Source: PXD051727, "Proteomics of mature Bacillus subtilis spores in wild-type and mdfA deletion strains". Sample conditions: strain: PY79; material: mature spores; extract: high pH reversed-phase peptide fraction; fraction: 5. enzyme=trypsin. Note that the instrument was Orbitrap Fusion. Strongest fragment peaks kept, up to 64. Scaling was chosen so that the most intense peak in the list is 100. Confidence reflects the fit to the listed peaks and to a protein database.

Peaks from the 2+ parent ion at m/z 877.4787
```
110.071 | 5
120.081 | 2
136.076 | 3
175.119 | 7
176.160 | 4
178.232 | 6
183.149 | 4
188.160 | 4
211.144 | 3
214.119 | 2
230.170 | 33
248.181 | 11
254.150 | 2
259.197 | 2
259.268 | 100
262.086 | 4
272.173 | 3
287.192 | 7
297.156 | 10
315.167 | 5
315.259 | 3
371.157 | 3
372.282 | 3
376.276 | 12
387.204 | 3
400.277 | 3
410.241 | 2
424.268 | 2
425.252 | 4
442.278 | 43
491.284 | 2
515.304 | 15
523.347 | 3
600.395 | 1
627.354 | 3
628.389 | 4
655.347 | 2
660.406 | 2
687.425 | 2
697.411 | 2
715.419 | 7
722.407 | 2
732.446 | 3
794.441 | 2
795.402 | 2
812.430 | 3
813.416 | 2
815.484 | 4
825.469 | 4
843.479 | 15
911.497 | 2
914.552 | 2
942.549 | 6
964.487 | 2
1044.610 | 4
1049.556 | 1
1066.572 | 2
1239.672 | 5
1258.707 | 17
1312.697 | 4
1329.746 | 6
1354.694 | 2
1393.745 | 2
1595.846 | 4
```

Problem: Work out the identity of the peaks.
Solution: y1 +R at 175.119, y4 +PLG at 442.278, y8 at 812.430, y9 +V at 911.497, y12 +LSQ at 1239.672, y13 +D at 1354.694, b1 +[TMT6plex]-G at 287.192, b2 +I at 400.277, b3 +D at 515.304, b4 +L at 628.389, b5 +S at 715.419, b6 +Q at 843.479, b7 +V at 942.549, b11 at 1312.697, y4-18 at 424.268, y4-17 at 425.252, y8-17 at 795.402, b5-18 at 697.411, b6-18 at 825.469, a1 at 259.197, a2 at 372.282, a4 at 600.395, a5 at 687.425, a6 at 815.484, a7 at 914.552, int. SQV-18 at 297.156, int. SQV at 315.167, int. PTGD at 371.157, tag ion at 230.170

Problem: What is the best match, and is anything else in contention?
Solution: [TMT6plex]-GIDLSQVPTGDPLGR
Assignment confidence: fairly high, 90%
Competing matches: none
Another precursor seems to contribute: [TMT6plex]-K[TMT6plex]AEEAGVDAVM[Oxidation]LVTPYYNK[TMT6plex]PSQEGM[Oxidation]YQHFK[TMT6plex] [z=5] - y1 at 376.276, y2 at 523.347, y3 at 660.406, b6 at 1044.610, b8 at 1258.707, b9 at 1329.746